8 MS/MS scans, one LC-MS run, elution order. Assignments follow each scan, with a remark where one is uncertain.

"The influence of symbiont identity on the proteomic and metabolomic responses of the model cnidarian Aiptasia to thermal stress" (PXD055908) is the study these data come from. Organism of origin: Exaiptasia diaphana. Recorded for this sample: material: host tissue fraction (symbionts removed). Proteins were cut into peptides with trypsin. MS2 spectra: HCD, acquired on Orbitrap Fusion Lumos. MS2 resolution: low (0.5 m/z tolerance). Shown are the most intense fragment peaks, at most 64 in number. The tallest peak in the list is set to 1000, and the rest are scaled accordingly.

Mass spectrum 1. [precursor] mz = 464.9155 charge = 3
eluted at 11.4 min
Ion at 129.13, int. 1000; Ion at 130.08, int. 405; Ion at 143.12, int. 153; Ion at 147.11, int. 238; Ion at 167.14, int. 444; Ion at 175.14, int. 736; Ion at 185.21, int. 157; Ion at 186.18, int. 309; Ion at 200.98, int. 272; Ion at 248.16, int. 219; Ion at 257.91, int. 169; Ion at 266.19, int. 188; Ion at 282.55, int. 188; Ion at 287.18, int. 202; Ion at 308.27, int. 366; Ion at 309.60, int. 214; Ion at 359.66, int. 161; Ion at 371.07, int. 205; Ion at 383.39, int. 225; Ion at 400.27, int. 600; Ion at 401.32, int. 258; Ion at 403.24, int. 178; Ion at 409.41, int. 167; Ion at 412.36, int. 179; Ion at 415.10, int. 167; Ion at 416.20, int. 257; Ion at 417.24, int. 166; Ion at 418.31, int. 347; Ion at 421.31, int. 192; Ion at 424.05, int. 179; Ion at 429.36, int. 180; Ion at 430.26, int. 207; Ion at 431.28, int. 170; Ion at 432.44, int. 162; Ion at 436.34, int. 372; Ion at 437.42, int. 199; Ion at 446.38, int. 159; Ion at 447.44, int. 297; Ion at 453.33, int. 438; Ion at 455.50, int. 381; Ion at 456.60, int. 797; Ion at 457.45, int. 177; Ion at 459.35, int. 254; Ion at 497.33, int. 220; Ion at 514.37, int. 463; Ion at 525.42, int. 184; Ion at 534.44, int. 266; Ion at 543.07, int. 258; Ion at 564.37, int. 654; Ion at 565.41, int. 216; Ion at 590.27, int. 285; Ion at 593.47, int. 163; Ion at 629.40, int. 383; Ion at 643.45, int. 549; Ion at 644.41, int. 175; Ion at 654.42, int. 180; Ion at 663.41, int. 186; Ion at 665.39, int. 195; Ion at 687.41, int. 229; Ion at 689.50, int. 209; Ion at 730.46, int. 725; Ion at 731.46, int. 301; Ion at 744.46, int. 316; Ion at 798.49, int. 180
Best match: H[Carbamidomethyl]LQQVTDNPKR
Match confidence: 0.45
Close rivals: [Carbamidomethyl]-HLQQVTDNPKR [0.30]
The doubt is over which residue is modified.
Neutral mass: 1391.725 Da
Identified fragments, taking the likeliest candidate: 167.14 a1; 175.14 y1; 257.91 y4++; 308.27 b2; 400.27 y3; 418.31 b3-H2O; 436.34 b3; 497.33 b8++ or y4-NH3; 514.37 y4; 564.37 b4; 565.41 b4 13C; 629.40 y5; 663.41 b5; 730.46 y6; 731.46 y6 13C

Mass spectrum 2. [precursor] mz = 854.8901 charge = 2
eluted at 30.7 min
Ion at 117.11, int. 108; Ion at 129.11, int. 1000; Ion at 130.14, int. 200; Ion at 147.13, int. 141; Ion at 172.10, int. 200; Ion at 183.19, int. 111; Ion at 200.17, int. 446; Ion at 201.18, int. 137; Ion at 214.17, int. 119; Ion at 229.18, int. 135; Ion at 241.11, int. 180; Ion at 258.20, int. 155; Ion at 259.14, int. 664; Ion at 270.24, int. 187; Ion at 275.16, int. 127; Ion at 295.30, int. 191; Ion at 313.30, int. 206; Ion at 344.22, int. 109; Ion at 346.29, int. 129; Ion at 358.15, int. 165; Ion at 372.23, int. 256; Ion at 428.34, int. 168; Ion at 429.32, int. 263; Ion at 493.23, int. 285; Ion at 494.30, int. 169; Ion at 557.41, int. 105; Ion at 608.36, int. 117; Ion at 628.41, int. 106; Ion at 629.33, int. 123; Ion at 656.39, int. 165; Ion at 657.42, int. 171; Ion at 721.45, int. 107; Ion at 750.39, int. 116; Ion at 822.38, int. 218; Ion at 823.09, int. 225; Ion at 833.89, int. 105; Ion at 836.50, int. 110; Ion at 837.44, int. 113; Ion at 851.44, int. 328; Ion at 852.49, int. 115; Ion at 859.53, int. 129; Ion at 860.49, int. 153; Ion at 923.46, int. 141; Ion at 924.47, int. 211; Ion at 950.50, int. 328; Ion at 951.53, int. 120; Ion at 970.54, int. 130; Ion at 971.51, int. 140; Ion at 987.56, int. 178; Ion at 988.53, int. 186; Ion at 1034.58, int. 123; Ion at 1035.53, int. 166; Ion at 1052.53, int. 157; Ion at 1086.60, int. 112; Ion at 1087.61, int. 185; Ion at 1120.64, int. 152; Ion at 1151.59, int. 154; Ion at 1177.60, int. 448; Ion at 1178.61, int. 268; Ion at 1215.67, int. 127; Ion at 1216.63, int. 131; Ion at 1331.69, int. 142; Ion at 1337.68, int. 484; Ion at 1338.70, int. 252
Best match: [Carbamidomethyl]-SNIC[Carbamidomethyl]GGLVTQESC[Carbamidomethyl]AR
Match confidence: 0.70
Neutral mass: 1707.766 Da
Identified fragments: 117.11 a1; 229.18 y2-NH3; 241.11 b2-H2O; 259.14 b2; 344.22 a3; 372.23 b3; 493.23 y4; 629.33 b6-NH3; 750.39 y6; 851.44 y7; 852.49 y7 13C; 950.50 y8; 951.53 y8 13C; 1087.61 b10; 1120.64 y10; 1177.60 y11; 1178.61 y11 13C; 1216.63 b11; 1337.68 y12; 1338.70 y12 13C

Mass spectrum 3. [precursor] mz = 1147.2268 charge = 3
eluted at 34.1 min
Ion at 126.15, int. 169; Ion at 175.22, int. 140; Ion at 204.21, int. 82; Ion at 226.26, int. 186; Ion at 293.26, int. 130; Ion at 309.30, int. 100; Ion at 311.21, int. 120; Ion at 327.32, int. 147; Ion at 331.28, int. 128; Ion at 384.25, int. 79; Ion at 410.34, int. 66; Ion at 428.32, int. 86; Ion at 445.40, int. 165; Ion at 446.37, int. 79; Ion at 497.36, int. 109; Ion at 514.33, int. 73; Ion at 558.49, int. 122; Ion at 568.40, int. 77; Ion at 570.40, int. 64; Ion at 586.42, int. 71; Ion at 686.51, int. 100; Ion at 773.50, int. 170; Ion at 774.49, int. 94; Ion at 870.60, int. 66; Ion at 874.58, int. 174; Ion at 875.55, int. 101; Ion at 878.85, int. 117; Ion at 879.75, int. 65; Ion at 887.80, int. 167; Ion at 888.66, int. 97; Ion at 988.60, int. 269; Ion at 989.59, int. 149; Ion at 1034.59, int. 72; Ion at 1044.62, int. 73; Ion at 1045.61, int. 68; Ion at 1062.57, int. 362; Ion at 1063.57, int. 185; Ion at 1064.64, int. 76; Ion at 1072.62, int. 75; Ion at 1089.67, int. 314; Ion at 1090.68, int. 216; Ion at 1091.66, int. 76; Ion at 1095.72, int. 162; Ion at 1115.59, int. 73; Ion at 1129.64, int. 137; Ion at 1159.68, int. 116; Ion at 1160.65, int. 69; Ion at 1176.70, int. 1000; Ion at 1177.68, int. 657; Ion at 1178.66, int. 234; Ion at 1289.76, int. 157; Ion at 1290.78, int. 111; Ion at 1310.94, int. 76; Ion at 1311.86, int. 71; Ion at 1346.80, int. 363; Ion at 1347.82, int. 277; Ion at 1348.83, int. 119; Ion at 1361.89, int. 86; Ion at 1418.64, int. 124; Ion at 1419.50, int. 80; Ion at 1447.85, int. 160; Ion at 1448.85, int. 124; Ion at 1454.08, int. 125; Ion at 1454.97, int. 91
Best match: GSTSSLANTSRPSSGTSSPQTTGISTNTSQINGVR as its M+1 isotope
Match confidence: 0.70
Close rivals: GSTSSLANTSRPSSGTSSPQTTGISTN[Deamidated]TSQINGVR [0.20]
The extra dalton could be deamidation or an isotope peak.
Neutral mass: 3438.659 Da (M+1 peak)
Identified fragments, taking the likeliest candidate: 175.22 y1; 331.28 y3; 410.34 b9++; 428.32 y4-NH3; 445.40 y4; 558.49 y5; 586.42 b7-H2O; 686.51 y6; 773.50 y7; 774.49 y7 13C; 874.58 y8; 875.55 y8 13C; 887.80 y17++; 988.60 y9; 989.59 y9 13C; 1034.59 a11; 1062.57 b11; 1063.57 b11 13C; 1072.62 y10-NH3; 1089.67 y10; 1090.68 y10 13C; 1159.68 b12; 1160.65 b12 13C; 1176.70 y11; 1177.68 y11 13C; 1289.76 y12; 1290.78 y12 13C; 1310.94 y26++; 1346.80 y13; 1347.82 y13 13C; 1418.64 y28++; 1447.85 y14; 1448.85 y14 13C; 1454.08 y29++

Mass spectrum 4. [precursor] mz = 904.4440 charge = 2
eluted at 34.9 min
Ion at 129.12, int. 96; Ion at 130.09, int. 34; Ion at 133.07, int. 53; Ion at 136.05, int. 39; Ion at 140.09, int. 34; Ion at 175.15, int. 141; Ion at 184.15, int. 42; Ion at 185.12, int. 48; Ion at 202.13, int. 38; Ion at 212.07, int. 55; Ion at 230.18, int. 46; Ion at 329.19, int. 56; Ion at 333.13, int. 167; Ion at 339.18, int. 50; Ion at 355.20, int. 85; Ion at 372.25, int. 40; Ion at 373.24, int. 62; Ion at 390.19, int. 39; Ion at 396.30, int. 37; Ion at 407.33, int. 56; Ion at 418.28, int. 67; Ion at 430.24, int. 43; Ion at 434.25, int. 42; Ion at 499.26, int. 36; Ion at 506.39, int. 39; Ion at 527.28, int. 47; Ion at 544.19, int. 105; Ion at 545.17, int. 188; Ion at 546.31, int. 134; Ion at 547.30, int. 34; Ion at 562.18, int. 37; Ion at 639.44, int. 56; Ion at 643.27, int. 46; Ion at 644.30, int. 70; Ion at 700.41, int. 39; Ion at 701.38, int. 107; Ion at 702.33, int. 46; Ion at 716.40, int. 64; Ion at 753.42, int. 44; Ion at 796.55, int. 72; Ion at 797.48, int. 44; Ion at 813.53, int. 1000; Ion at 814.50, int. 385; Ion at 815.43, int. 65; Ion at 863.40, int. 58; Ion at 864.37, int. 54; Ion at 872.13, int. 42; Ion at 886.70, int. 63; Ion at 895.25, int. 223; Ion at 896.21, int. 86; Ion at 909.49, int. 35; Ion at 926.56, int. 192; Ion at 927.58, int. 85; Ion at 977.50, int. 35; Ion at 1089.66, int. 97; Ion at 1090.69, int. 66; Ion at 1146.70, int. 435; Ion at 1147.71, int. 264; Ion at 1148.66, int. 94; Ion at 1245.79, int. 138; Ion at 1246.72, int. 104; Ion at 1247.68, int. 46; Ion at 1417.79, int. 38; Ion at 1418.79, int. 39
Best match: QTC[Carbamidomethyl]GDVGYIPGLKQDR as its M+1 isotope
Match confidence: 0.99
Neutral mass: 1806.873 Da (M+1 peak)
Order not shown by the fragments: Q1-T2, G4-D5, G11-K13, Q14-D15
Identified fragments: 136.05 imm(Y); 175.15 y1; 202.13 a2; 212.07 b2-H2O; 230.18 b2; 372.25 b3-H2O; 373.24 b3-NH3; 390.19 b3; 418.28 y3; 430.24 b4-NH3; 544.19 b5-H2O; 545.17 b5-NH3; 562.18 b5; 643.27 b6-H2O; 644.30 b6-NH3; 701.38 b7-NH3; 702.33 b7-NH3 13C; 716.40 y6; 796.55 y7-NH3; 797.48 y7-NH3 13C; 813.53 y7; 814.50 y7 13C; 863.40 b8-H2O; 895.25 p-H2O++; 909.49 y8-NH3; 926.56 y8; 927.58 y8 13C; 977.50 b9-NH3; 1089.66 y9; 1090.69 y9 13C; 1146.70 y10; 1147.71 y10 13C; 1245.79 y11; 1246.72 y11 13C; 1417.79 y13; 1418.79 y13 13C

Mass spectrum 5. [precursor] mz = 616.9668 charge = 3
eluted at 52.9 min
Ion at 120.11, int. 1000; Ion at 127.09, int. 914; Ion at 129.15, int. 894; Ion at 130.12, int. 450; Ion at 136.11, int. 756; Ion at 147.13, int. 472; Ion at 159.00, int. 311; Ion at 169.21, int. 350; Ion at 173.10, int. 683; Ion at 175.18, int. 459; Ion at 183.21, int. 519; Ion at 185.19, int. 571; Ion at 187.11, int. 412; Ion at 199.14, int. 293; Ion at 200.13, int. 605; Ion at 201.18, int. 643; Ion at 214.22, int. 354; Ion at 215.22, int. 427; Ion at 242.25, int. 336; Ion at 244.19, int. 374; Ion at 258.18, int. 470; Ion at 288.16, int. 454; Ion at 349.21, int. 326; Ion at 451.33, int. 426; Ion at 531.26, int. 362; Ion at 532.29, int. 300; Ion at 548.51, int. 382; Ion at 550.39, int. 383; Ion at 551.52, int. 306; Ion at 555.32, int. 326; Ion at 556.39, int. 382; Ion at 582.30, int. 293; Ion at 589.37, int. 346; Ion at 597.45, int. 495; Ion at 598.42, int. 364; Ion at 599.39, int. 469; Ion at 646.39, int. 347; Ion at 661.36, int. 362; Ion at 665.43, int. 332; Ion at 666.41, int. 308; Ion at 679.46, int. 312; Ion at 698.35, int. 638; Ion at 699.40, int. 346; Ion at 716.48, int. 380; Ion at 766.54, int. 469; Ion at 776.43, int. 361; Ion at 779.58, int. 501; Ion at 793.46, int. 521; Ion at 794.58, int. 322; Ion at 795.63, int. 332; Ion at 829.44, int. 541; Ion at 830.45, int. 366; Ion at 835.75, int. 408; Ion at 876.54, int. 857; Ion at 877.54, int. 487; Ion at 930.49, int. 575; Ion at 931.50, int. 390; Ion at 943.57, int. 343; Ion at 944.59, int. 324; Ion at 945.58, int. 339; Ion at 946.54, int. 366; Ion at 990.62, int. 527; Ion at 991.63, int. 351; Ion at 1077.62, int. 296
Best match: AQYANLGSLTMTGYETK as its M+1 isotope
Match confidence: 0.99
Neutral mass: 1847.879 Da (M+1 peak)
Order not shown by the fragments: A1-Q2, Y3-L6, G7-L9, G13-T16
Identified fragments: 129.15 y1-H2O; 136.11 imm(Y); 147.13 y1; 200.13 b2; 597.45 y5; 661.36 b6; 698.35 y6; 699.40 y6 13C; 829.44 y7; 830.45 y7 13C; 930.49 y8; 931.50 y8 13C

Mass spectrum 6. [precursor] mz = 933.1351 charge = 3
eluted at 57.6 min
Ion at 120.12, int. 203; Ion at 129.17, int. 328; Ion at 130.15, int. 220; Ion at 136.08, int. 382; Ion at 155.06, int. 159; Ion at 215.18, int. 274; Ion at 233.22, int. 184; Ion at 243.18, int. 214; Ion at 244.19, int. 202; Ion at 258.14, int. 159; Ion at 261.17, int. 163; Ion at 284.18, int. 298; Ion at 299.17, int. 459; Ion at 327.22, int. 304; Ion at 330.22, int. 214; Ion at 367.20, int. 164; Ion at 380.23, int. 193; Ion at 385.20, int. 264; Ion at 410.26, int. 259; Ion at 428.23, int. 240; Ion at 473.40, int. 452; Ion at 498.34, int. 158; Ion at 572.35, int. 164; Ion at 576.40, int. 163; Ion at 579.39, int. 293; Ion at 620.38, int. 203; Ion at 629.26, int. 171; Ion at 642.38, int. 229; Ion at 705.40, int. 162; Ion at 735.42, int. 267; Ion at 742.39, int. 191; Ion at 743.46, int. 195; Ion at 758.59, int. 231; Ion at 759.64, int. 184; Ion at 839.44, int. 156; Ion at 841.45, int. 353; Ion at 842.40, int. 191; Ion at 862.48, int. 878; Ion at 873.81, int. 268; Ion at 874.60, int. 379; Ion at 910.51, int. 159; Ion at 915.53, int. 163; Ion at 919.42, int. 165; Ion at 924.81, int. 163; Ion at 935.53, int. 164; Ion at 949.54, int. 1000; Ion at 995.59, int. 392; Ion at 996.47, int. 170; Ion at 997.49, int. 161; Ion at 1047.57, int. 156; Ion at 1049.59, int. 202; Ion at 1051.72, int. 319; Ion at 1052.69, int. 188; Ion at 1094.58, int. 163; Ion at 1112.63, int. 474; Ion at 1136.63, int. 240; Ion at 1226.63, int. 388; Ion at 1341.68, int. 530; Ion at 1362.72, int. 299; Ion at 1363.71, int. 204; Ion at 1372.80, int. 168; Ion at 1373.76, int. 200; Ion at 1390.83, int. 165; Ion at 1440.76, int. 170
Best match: [Carbamidomethyl]-AADKGELVPLPGETPESC[Carbamidomethyl]ALELGATSK
Match confidence: 0.20
Close rivals: AADKGE[Carbamidomethyl]LVPLPGETPESC[Carbamidomethyl]ALELGATSK [0.10]; AAD[Carbamidomethyl]KGELVPLPGETPESC[Carbamidomethyl]ALELGATSK [0.05]
The doubt is over which residue is modified.
Neutral mass: 2796.383 Da
Identified fragments, taking the likeliest candidate: 129.17 b1; 576.40 y6; 629.26 b6; 705.40 y7; 742.39 b7; 841.45 b8; 842.40 b8 13C; 1049.59 y10; 1051.72 b10; 1052.69 b10 13C; 1136.63 y11; 1362.72 y13; 1363.71 y13 13C

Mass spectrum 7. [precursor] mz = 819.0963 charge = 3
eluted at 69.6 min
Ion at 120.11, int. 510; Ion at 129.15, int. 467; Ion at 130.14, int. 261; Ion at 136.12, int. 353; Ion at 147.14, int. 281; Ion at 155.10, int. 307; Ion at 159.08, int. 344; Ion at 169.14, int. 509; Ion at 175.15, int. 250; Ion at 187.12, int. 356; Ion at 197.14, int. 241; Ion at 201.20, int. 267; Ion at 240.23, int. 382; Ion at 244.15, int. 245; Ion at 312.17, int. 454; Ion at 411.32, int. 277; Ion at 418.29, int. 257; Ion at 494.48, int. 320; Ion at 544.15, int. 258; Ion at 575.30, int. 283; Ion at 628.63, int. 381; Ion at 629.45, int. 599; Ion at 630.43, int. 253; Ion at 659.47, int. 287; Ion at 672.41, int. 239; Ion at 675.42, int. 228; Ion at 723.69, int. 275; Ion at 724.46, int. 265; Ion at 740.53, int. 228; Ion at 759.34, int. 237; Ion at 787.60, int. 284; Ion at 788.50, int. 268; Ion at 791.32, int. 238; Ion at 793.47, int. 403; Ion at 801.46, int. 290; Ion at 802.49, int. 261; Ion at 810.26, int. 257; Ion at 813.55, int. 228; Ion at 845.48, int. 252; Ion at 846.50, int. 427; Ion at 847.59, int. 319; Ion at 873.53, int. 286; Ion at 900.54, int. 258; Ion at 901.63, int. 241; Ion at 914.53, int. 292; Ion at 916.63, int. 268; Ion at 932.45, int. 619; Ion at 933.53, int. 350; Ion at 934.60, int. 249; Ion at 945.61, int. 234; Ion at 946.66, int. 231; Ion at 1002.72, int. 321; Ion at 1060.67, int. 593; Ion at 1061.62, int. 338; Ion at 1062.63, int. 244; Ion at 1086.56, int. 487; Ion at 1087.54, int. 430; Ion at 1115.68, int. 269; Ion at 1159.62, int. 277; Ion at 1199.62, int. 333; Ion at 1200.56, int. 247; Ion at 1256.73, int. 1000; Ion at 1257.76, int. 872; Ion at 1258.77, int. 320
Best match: [Carbamidomethyl]-KC[Carbamidomethyl]DVDLGSPGIPVDVSELVGTLK
Match confidence: 0.40
Close rivals: KC[Carbamidomethyl]DVD[Carbamidomethyl]LGSPGIPVDVSELVGTLK [0.15]; KC[Carbamidomethyl]D[Carbamidomethyl]VDLGSPGIPVDVSELVGTLK [0.15]
The doubt is over which residue is modified.
Neutral mass: 2454.267 Da
Identified fragments, taking the likeliest candidate: 129.15 y1-H2O; 147.14 y1; 418.29 y4; 630.43 y6; 675.42 b5; 845.48 b7; 846.50 y8; 914.53 b8-H2O; 932.45 b8; 933.53 b8 13C; 945.61 y9; 1060.67 y10; 1061.62 y10 13C; 1086.56 b10; 1159.62 y11; 1199.62 b11; 1200.56 b11 13C; 1256.73 y12; 1257.76 y12 13C

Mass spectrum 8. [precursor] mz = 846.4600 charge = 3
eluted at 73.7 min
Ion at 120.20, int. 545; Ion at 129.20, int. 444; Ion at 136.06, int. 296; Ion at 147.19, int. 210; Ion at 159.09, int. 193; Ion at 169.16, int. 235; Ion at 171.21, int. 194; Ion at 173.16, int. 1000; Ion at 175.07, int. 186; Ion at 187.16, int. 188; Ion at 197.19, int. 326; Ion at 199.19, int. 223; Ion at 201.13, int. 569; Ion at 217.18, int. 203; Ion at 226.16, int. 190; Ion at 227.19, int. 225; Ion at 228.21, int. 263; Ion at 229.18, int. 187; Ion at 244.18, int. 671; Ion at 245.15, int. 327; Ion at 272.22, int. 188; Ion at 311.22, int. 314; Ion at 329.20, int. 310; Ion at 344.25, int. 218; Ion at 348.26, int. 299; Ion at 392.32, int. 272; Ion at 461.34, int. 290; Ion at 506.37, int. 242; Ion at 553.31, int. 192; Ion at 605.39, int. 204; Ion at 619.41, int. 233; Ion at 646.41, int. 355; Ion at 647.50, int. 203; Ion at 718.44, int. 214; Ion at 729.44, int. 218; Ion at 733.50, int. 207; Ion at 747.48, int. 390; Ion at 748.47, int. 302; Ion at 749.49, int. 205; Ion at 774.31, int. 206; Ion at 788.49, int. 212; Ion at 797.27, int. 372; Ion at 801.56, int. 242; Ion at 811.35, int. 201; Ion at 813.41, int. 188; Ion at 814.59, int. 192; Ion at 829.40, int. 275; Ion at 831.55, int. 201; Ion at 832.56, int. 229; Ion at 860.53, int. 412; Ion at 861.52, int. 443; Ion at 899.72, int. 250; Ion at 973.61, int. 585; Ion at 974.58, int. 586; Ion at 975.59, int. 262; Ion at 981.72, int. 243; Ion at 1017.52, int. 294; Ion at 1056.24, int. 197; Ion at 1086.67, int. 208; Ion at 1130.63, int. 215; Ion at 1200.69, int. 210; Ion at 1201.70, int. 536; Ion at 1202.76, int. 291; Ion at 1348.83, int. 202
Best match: TVAGVFYGVQSLLALTDDKNTVPK as its M+1 isotope
Match confidence: 0.90
Taxon: Exaiptasia diaphana
Neutral mass: 2536.358 Da (M+1 peak)
Order not shown by the fragments: T1-V2, V5-F6, Y7-L13, T16-D17, D18-V22
Identified fragments: 120.20 imm(F); 129.20 y1-H2O; 136.06 imm(Y); 147.19 y1; 173.16 a2; 201.13 b2; 226.16 y2-H2O; 227.19 y2-NH3; 244.18 y2; 272.22 b3; 311.22 b4-H2O; 329.20 b4; 801.56 y7; 981.72 y18++; 1017.52 y9; 1130.63 y10; 1201.70 y11; 1202.76 y11 13C